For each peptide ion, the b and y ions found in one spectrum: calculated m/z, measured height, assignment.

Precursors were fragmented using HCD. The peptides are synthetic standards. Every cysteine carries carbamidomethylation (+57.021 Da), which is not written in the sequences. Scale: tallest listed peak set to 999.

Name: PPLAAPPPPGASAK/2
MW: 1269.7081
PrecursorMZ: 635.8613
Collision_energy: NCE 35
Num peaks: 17
147.113 346 y1
195.113 128 b2
218.150 102 y2
305.182 69 y3
308.197 184 b3
379.234 370 b4
411.229 142 y9++
450.271 497 b5
530.293 152 y6
547.324 82 b6
587.335 171 y13++
627.346 415 y7
724.399 410 y8
821.452 999 y9
892.489 116 y10
963.526 98 y11
1076.610 86 y12

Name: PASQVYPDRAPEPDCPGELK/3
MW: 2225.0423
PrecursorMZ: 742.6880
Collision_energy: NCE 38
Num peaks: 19
147.113 579 y1
169.097 999 b2
256.129 739 b3
260.197 699 y2
384.188 576 b4
389.239 51 y3
446.261 106 y4
483.256 188 b5
543.314 742 y5
684.832 115 y12++
703.344 451 y6
790.872 373 y14++
872.404 278 y15++
915.424 408 y8
921.938 64 y16++
1029.484 175 y18++
1141.519 210 y10
1311.633 44 b12
1580.737 118 y14

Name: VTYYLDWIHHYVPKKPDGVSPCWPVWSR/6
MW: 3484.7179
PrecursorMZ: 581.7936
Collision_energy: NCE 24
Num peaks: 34
175.119 22 y1
201.123 378 b2
224.619 20 y3++
262.151 43 y2
322.679 921 y5++
364.187 19 b3
415.719 56 y6++
448.230 534 y3
497.907 2 b11+++
527.250 18 b4
530.930 13 b12+++
544.261 18 y8++
547.299 212 y4
563.280 13 b13+++
587.777 3 y9++
600.307 6 y15+++
632.658 6 y16+++
640.334 11 b5
644.352 999 y5
664.825 45 b10++
738.377 8 b18+++
746.356 16 b11++
755.361 9 b6
765.721 23 y19+++
771.400 14 b19+++
795.891 31 b12++
800.411 102 b20+++
811.408 16 y20+++
830.431 34 y6
832.762 18 b21+++
844.417 26 b13++
886.105 95 b22+++
948.483 7 y16++
1148.078 8 y19++

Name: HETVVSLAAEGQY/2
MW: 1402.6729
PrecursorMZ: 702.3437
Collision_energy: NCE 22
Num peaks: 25
182.081 114 y1
267.109 41 b2
310.140 238 y2
367.161 349 y3
368.156 80 b3
383.708 58 b7++
419.227 558 b8++
454.745 746 b9++
467.225 153 b4
496.204 245 y4
519.267 628 b10++
547.777 357 b11++
566.293 513 b5
567.241 342 y5
611.807 118 b12++
638.278 318 y6
653.325 161 b6
751.362 61 y7
766.409 480 b7
837.446 999 b8
908.484 879 b9
937.463 54 y9
1037.526 820 b10
1094.548 294 b11
1222.606 136 b12

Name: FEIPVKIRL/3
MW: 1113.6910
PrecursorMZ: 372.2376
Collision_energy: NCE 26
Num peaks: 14
132.102 10 y1
265.195 7 y4++
277.118 103 b2
288.203 25 y2
314.729 9 y5++
363.255 999 y6++
390.202 27 b3
401.287 86 y3
419.797 224 y7++
484.319 170 y8++
487.255 20 b4
529.382 222 y4
628.450 100 y5
725.503 396 y6

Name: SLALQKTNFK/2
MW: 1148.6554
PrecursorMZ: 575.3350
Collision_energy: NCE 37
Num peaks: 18
147.113 181 y1
201.123 999 b2
272.160 550 b3
294.181 129 y2
383.216 21 y6++
385.245 39 b4
408.224 136 y3
439.758 94 y7++
475.277 158 y8++
509.272 346 y4
531.819 24 y9++
637.367 334 y5
742.446 20 b7
765.425 282 y6
856.489 17 b8
878.509 253 y7
949.547 335 y8
1003.557 10 b9

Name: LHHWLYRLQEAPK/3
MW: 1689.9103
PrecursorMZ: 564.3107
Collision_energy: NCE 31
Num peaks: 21
147.113 123 y1
244.166 282 y2
251.150 588 b2
315.203 74 y3
388.209 100 b3
502.780 17 y8++
503.772 12 b7++
559.322 64 y9++
560.314 20 b8++
574.288 18 b4
624.343 32 b9++
652.362 340 y10++
685.388 15 y6
688.865 134 b10++
720.891 999 y11++
724.383 109 b11++
789.420 32 y12++
850.436 14 b6
1004.552 17 y8
1117.636 90 y9
1303.716 41 y10

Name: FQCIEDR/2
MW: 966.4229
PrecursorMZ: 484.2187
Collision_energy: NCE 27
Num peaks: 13
175.119 81 y1
266.640 2 y4++
276.134 322 b2
290.146 62 y2
346.655 33 y5++
410.685 72 y6++
419.188 132 y3
436.165 70 b3
532.273 194 y4
549.249 4 b4
692.303 999 y5
793.319 4 b6
820.362 57 y6